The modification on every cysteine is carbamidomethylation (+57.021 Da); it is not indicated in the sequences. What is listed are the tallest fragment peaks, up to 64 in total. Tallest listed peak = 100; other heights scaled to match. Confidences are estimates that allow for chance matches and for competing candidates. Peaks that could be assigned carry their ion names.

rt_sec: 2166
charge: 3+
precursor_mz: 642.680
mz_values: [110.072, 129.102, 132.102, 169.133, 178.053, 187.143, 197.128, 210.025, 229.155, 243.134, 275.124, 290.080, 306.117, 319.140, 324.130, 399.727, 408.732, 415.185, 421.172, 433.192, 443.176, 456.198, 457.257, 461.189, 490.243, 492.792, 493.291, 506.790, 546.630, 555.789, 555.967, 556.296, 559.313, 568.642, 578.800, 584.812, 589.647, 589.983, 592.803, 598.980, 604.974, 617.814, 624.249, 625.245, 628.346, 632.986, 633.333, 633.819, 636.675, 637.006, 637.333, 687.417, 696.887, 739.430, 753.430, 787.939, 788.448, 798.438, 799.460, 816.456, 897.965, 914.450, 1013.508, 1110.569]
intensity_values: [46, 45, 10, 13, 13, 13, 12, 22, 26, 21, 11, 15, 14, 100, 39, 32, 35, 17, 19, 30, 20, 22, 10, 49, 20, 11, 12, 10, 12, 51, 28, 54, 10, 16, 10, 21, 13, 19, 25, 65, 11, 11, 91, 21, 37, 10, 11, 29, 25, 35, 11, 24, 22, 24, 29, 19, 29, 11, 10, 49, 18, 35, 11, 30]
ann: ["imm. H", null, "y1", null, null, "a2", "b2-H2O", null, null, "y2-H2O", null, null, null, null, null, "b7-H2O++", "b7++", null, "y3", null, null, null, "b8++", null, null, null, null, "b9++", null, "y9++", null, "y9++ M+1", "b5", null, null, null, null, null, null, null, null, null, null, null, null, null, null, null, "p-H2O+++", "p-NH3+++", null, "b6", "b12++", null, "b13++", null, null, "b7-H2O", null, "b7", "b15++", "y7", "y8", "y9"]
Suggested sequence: TLRTSKEPVSRHLCEL (confidence 99%)
Chemical formula: C81H140N26O26S | Monoisotopic mass: 1925.0153 Da | Share of listed intensity explained: 38% | Neutral mass: 1925.018 Da

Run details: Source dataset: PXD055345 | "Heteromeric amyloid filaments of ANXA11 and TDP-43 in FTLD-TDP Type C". Species sampled: Homo sapiens. The sample: material: prefrontal cortex, sarkosyl-insoluble filament extract; clinical group: FTLD-TDP type C; extract: sarkosyl-insoluble, chymotrypsin digest; fraction: 3. Proteolysis was carried out with chymotrypsin. Precursors were fragmented using HCD; instrument: Q Exactive Plus.